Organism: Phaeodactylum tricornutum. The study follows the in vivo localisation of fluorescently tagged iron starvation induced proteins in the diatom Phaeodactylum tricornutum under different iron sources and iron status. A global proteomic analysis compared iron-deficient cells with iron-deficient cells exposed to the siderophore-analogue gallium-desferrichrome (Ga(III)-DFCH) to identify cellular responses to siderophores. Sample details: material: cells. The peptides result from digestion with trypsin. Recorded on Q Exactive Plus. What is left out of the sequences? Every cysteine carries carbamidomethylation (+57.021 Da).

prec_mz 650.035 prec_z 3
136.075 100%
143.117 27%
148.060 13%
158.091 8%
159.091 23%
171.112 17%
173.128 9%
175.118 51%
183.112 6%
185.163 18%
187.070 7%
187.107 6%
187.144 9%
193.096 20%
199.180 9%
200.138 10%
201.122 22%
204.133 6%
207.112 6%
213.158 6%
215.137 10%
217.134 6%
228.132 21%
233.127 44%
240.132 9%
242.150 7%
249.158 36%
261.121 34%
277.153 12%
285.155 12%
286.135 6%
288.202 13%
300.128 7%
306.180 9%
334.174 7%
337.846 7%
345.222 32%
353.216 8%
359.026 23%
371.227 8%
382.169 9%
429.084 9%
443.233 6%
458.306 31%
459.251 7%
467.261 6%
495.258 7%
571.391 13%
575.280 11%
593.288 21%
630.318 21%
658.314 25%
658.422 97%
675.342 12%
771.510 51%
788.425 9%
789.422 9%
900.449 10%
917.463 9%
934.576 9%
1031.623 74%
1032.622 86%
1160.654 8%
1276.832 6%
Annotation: 136.075 = immonium Y | 658.422 = y6 | 1032.622 = y9 M+1 | 1031.623 = y9 | 175.118 = y1 | 771.510 = y7 | 233.127 = int(PY-CO) | 249.158 = a2 | 261.121 = int(PY) | 345.222 = y3 | 458.306 = y4 | 143.117 = int(GL-CO) | 658.314 = b7-NH3 | 201.122 = int(IS) | 228.132 = int(NI) | 171.112 = int(GL) | 288.202 = y2 | 571.391 = y5 | 675.342 = b7 | 285.155 = int(LGN) | 277.153 = b2 | 200.138 = int(NI-CO) | 900.449 = b9-NH3 | 306.180 = a3 | 173.128 = int(IS-CO) | 788.425 = b8 | 917.463 = b9 | 371.227 = int(SLIG) | 158.091 = y1-NH3 | 1160.654 = y10 | 334.174 = b3 | 183.112 = int(IS-H2O)
Leading candidate: LYGGLGNIEPYISLIGLR (0.99)
Chemical formula: C91H146N22O25
Calculated mass: 1947.0829 Da
Matched intensity: 74%
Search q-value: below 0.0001
Order taken from the database: L1-Y2, G4-N7, P10-Y11